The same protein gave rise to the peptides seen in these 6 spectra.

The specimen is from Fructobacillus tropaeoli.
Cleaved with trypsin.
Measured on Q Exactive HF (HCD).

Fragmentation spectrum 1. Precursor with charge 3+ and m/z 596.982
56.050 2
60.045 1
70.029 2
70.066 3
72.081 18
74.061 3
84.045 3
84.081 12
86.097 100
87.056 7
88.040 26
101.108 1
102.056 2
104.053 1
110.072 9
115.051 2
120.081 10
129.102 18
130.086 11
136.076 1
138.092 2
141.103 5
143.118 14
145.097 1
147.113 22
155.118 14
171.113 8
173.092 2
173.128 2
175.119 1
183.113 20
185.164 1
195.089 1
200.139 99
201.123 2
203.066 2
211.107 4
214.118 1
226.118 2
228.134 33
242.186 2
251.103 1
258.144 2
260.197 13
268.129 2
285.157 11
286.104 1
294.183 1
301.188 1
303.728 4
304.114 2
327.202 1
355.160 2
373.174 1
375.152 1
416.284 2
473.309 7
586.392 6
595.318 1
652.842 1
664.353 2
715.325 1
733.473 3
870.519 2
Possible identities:
1) NLGLSDTAM[Oxidation]HFLGGVLK [0.99]
Peak labels:
56.050 2 n/a
60.045 1 immonium S
70.029 2 n/a
70.066 3 n/a
72.081 18 immonium V
74.061 3 y1^2+
84.045 3 n/a
84.081 12 immonium K-NH3
86.097 100 immonium L/I
87.056 7 a1
88.040 26 immonium D
101.108 1 immonium K
102.056 2 n/a
104.053 1 immonium M
110.072 9 immonium H
115.051 2 internal GG
120.081 10 immonium F
129.102 18 y1-H2O
130.086 11 y1-NH3
136.076 1 n/a
138.092 2 n/a
141.103 5 n/a
143.118 14 internal LG-CO
145.097 1 internal TA-CO
147.113 22 y1
155.118 14 n/a
171.113 8 internal LG
173.092 2 internal TA
173.128 2 internal LS-CO
175.119 1 n/a
183.113 20 internal LS-H2O
185.164 1 n/a
195.089 1 n/a
200.139 99 a2
201.123 2 internal LS
203.066 2 internal SD
211.107 4 b2-NH3
214.118 1 internal GGV
226.118 2 n/a
228.134 33 b2
242.186 2 y2-H2O
251.103 1 n/a
258.144 2 internal GLS
260.197 13 y2
268.129 2 b3-NH3
285.157 11 b3
286.104 1 internal SDT-H2O
294.183 1 n/a
301.188 1 n/a
303.728 4 n/a
304.114 2 internal SDT
327.202 1 internal LGGV
355.160 2 n/a
373.174 1 internal GLSD
375.152 1 internal SDTA
416.284 2 y4
473.309 7 y5
586.392 6 y6
595.318 1 y11^2+
652.842 1 y12^2+
664.353 2 n/a
715.325 1 n/a
733.473 3 n/a
870.519 2 y8

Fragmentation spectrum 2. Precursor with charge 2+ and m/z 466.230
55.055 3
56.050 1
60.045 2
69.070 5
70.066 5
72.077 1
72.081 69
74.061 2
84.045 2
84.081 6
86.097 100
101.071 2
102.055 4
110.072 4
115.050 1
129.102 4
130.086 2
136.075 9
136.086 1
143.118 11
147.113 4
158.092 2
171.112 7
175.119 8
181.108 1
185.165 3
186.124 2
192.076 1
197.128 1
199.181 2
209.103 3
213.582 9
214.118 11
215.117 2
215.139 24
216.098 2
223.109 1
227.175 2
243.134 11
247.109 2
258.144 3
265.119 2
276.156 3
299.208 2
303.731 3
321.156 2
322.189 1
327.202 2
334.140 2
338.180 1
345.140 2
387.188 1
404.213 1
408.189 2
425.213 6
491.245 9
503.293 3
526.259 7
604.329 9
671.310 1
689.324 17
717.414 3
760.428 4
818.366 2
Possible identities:
1) IEYTSYR [0.99]
Peak labels:
55.055 3 n/a
56.050 1 n/a
60.045 2 immonium S
69.070 5 n/a
70.066 5 n/a
72.077 1 n/a
72.081 69 n/a
74.061 2 immonium T
84.045 2 immonium E-H2O
84.081 6 n/a
86.097 100 immonium L/I
101.071 2 n/a
102.055 4 immonium E
110.072 4 n/a
115.050 1 n/a
129.102 4 n/a
130.086 2 n/a
136.075 9 immonium Y
136.086 1 n/a
143.118 11 n/a
147.113 4 n/a
158.092 2 y1-NH3
171.112 7 n/a
175.119 8 y1
181.108 1 n/a
185.165 3 n/a
186.124 2 n/a
192.076 1 n/a
197.128 1 n/a
199.181 2 n/a
209.103 3 n/a
213.582 9 n/a
214.118 11 n/a
215.117 2 n/a
215.139 24 a2
216.098 2 n/a
223.109 1 n/a
227.175 2 n/a
243.134 11 b2
247.109 2 internal YT-H2O
258.144 3 n/a
265.119 2 internal YT
276.156 3 n/a
299.208 2 n/a
303.731 3 n/a
321.156 2 y2-NH3
322.189 1 n/a
327.202 2 n/a
334.140 2 n/a
338.180 1 y2
345.140 2 n/a
387.188 1 n/a
404.213 1 n/a
408.189 2 y3-NH3
425.213 6 y3
491.245 9 n/a
503.293 3 n/a
526.259 7 y4
604.329 9 n/a
671.310 1 y5-H2O
689.324 17 y5
717.414 3 n/a
760.428 4 n/a
818.366 2 y6
Likely interfering peptide: GGVILSQEK (2+), giving b2 115.050, y1 147.113, b3 214.118, y2 276.156, b4 327.202, y3 404.213, y4 491.245, y5 604.329, y6 717.414

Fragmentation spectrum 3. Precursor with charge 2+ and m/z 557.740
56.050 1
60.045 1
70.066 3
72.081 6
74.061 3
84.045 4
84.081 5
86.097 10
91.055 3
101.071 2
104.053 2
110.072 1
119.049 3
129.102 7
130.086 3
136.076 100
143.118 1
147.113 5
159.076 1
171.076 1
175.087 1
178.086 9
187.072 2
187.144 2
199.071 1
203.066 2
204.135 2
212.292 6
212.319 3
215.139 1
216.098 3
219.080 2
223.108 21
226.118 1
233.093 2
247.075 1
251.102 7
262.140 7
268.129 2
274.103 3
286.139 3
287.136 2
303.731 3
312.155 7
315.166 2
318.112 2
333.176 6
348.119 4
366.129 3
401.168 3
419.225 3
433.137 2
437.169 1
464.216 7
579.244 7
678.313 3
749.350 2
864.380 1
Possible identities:
1) YSDAVDMADK [0.99]
Peak labels:
56.050 1 n/a
60.045 1 immonium S
70.066 3 n/a
72.081 6 immonium V
74.061 3 n/a
84.045 4 n/a
84.081 5 immonium K-NH3
86.097 10 n/a
91.055 3 n/a
101.071 2 n/a
104.053 2 immonium M
110.072 1 n/a
119.049 3 n/a
129.102 7 y1-H2O
130.086 3 y1-NH3
136.076 100 immonium Y
143.118 1 n/a
147.113 5 y1
159.076 1 internal DA-CO
171.076 1 n/a
175.087 1 n/a
178.086 9 n/a
187.072 2 internal DA
187.144 2 n/a
199.071 1 n/a
203.066 2 internal SD
204.135 2 n/a
212.292 6 n/a
212.319 3 n/a
215.139 1 n/a
216.098 3 n/a
219.080 2 internal DM-CO
223.108 21 a2
226.118 1 n/a
233.093 2 b2-H2O
247.075 1 internal DM
251.102 7 b2
262.140 7 y2
268.129 2 n/a
274.103 3 internal SDA
286.139 3 internal DAV
287.136 2 n/a
303.731 3 n/a
312.155 7 n/a
315.166 2 y3-H2O
318.112 2 internal DMA
333.176 6 y3
348.119 4 b3-H2O
366.129 3 b3
401.168 3 internal DAVD
419.225 3 n/a
433.137 2 internal DMAD
437.169 1 b4
464.216 7 y4
579.244 7 y5
678.313 3 y6
749.350 2 y7
864.380 1 y8

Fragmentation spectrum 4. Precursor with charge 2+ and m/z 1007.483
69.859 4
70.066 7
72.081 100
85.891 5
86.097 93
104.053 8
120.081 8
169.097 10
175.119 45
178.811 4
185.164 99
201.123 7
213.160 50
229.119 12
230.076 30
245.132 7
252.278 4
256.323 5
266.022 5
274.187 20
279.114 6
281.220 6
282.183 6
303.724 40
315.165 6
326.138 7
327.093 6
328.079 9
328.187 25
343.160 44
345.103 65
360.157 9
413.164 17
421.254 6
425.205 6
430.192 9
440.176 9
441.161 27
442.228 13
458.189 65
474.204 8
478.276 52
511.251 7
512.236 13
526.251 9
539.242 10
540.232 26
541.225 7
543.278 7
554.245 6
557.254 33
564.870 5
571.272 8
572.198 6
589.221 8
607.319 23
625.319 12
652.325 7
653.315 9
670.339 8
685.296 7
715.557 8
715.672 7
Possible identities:
1) VLDNDLMFDGSSIEGFVR [0.99]
Peak labels:
69.859 4 n/a
70.066 7 n/a
72.081 100 immonium V
85.891 5 n/a
86.097 93 immonium L/I
104.053 8 immonium M
120.081 8 immonium F
169.097 10 n/a
175.119 45 y1
178.811 4 n/a
185.164 99 a2
201.123 7 internal SI
213.160 50 b2
229.119 12 internal LD
230.076 30 internal DN
245.132 7 internal LM
252.278 4 n/a
256.323 5 n/a
266.022 5 n/a
274.187 20 y2
279.114 6 internal MF
281.220 6 n/a
282.183 6 n/a
303.724 40 n/a
315.165 6 n/a
326.138 7 n/a
327.093 6 n/a
328.079 9 n/a
328.187 25 b3
343.160 44 internal LDN
345.103 65 internal DND
360.157 9 internal DLM
413.164 17 n/a
421.254 6 y3
425.205 6 b4-NH3
430.192 9 n/a
440.176 9 n/a
441.161 27 n/a
442.228 13 b4
458.189 65 internal LDND
474.204 8 internal NDLM
478.276 52 y4
511.251 7 n/a
512.236 13 n/a
526.251 9 n/a
539.242 10 b5-H2O
540.232 26 b5-NH3
541.225 7 n/a
543.278 7 n/a
554.245 6 n/a
557.254 33 b5
564.870 5 n/a
571.272 8 n/a
572.198 6 n/a
589.221 8 n/a
607.319 23 y5
625.319 12 n/a
652.325 7 b6-H2O
653.315 9 b6-NH3
670.339 8 b6
685.296 7 n/a
715.557 8 n/a
715.672 7 n/a

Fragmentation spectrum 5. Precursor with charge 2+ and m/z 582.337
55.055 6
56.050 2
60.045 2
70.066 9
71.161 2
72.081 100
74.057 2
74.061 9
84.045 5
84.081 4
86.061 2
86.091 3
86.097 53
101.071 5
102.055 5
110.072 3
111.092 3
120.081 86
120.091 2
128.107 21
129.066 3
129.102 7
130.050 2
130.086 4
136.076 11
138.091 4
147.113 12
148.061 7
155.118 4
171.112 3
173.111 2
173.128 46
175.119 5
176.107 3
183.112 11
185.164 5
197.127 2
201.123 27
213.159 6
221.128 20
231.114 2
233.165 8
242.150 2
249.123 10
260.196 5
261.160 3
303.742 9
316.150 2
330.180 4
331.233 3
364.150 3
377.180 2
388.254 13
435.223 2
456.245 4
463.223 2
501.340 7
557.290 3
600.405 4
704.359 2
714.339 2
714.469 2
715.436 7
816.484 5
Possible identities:
1) VTFTDVLGAIK [0.99]
Peak labels:
55.055 6 n/a
56.050 2 n/a
60.045 2 n/a
70.066 9 n/a
71.161 2 n/a
72.081 100 immonium V
74.057 2 n/a
74.061 9 immonium T
84.045 5 n/a
84.081 4 immonium K-NH3
86.061 2 n/a
86.091 3 n/a
86.097 53 immonium L/I
101.071 5 internal GA-CO
102.055 5 n/a
110.072 3 n/a
111.092 3 n/a
120.081 86 immonium F
120.091 2 n/a
128.107 21 n/a
129.066 3 internal GA
129.102 7 y1-H2O
130.050 2 n/a
130.086 4 y1-NH3
136.076 11 n/a
138.091 4 n/a
147.113 12 y1
148.061 7 n/a
155.118 4 n/a
171.112 3 internal LG
173.111 2 n/a
173.128 46 a2
175.119 5 n/a
176.107 3 n/a
183.112 11 b2-H2O
185.164 5 internal VL-CO
197.127 2 n/a
201.123 27 b2
213.159 6 internal VL
221.128 20 internal TF-CO
231.114 2 internal TF-H2O
233.165 8 n/a
242.150 2 internal LGA
249.123 10 internal TF
260.196 5 y2
261.160 3 n/a
303.742 9 n/a
316.150 2 internal TDV
330.180 4 b3-H2O
331.233 3 y3
364.150 3 internal FTD
377.180 2 n/a
388.254 13 y4
435.223 2 n/a
456.245 4 n/a
463.223 2 n/a
501.340 7 y5
557.290 3 n/a
600.405 4 y6
704.359 2 n/a
714.339 2 n/a
714.469 2 n/a
715.436 7 y7
816.484 5 y8

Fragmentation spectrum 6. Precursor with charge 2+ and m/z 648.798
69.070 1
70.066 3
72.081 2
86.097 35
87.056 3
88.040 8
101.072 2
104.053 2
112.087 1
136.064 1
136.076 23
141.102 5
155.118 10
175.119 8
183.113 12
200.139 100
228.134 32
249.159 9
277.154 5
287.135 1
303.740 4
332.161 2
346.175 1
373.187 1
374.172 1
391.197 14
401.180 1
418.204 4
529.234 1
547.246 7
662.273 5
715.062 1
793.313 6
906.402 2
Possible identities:
1) NIYLMDENER [0.99]
Peak labels:
69.070 1 n/a
70.066 3 n/a
72.081 2 n/a
86.097 35 immonium L/I
87.056 3 a1
88.040 8 immonium D
101.072 2 n/a
104.053 2 immonium M
112.087 1 immonium R-NH3
136.064 1 n/a
136.076 23 immonium Y
141.102 5 n/a
155.118 10 n/a
175.119 8 y1
183.113 12 n/a
200.139 100 a2
228.134 32 b2
249.159 9 internal IY-CO
277.154 5 internal IY
287.135 1 y2-NH3
303.740 4 n/a
332.161 2 n/a
346.175 1 n/a
373.187 1 b3-H2O
374.172 1 b3-NH3
391.197 14 b3
401.180 1 y3-NH3
418.204 4 y3
529.234 1 y4-H2O
547.246 7 y4
662.273 5 y5
715.062 1 n/a
793.313 6 y6
906.402 2 y7

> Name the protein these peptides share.
Glutamine synthetase (FTRO_0021440, A0A3F3GY18).

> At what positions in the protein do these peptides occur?
VTFTDVLGAIK (25-35), VLDNDLMFDGSSIEGFVR (47-64), YSDAVDMADK (205-214), NLGLSDTAMHFLGGVLK (270-286), NIYLMDENER (377-386), IEYTSYR (429-435).

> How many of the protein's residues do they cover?
Residues covered: 73; residues in the protein: 450; coverage: 16%.